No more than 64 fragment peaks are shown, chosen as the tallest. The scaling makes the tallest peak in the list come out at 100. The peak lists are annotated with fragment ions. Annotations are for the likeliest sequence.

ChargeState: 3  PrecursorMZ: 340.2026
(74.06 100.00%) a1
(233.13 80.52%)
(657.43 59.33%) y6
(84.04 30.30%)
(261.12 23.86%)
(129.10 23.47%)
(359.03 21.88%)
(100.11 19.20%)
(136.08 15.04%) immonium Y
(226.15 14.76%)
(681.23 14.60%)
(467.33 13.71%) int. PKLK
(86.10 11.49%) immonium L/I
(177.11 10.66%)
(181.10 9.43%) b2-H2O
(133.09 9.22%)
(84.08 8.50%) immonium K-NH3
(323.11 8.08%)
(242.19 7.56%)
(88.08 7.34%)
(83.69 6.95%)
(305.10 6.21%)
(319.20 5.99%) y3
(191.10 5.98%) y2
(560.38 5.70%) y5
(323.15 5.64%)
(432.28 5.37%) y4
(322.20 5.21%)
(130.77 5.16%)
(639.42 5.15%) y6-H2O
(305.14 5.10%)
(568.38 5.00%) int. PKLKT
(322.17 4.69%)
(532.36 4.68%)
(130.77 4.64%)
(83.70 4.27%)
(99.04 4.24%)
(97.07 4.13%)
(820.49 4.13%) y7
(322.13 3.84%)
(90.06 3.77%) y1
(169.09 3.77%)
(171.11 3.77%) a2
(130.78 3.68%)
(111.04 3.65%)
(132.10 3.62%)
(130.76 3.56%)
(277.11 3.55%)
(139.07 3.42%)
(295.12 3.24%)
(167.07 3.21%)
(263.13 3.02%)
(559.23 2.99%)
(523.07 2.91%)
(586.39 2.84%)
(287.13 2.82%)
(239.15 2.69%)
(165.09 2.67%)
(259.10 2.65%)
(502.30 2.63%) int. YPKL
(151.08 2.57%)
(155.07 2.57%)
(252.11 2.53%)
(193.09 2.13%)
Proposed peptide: TPYPKLKTA
Certainty: confident, 99%
Modifications: none
Formula: C48H79N11O13
Mass error: +0.1 ppm
Bond coverage: 7 of 8
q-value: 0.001
Protein's organism: Homo sapiens
Precursor neutral mass: 1017.586 Da
Order not shown by the fragments: T1-P2

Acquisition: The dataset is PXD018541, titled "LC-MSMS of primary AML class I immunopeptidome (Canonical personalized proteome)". Species sampled: Homo sapiens. Sample details: material: leukemic blasts; clinical group: acute myeloid leukemia; extract: MHC class I peptides. Undigested sample; no protease applied. The mass spectrometer used for acquisition was Q Exactive HF.